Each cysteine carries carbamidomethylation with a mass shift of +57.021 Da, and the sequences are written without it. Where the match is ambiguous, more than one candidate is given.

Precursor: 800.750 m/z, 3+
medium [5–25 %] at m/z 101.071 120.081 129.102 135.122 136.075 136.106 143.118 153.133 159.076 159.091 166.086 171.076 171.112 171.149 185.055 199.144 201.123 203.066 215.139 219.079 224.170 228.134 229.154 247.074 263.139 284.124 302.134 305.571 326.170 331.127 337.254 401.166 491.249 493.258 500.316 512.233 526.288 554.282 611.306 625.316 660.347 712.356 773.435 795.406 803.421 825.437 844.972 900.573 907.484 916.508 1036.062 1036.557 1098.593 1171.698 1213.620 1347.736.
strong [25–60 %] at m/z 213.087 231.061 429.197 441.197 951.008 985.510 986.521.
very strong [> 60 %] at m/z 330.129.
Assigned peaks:
y1 153.13
y2 224.17
y3 337.25
y4 500.32
y5 660.35
y6 773.44
y8 985.51
y8²⁺ 493.26
y9 1098.59
y10 1213.62
y11 1347.74
y14²⁺ 844.97
y16²⁺ 951.01
y17²⁺ 986.52
y18²⁺ 1036.06
b2 231.06
b3 330.13
b4 429.20
y1-H2O 135.12
y1-NH3 136.11
a2 203.07
a3 302.13
internal-VA-CO 143.12
internal-VA 171.11
internal-VV-CO 171.15
internal-VV 199.14
internal-PD 213.09
internal-APD 284.12
internal-PDL 326.17
internal-PDLD 441.20
internal-PDLDL 554.28
immonium Y 136.08
y18²⁺ M+1 1036.56
Leading candidate: DDVVAPDLDLK[Label:13C(6)]DLPDLCYLAK[Label:13C(6)] [confident, 99%]
Elemental formula: C94[13C]12H170N24O36S; Calculated mass: 2399.2333 Da; Bond coverage: 15 of 20; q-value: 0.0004; Protein match: Titin (Ttn, A2ASS6); Organism: Mus musculus; Precursor neutral mass: 2399.228 Da

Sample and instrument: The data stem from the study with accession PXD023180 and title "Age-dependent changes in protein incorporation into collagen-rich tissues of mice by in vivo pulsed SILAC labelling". The origin of the sample is Mus musculus. Conditions of this sample: treatment: pulsed SILAC heavy lysine diet. Peptides were produced with trypsin as the protease. Frag. method: HCD.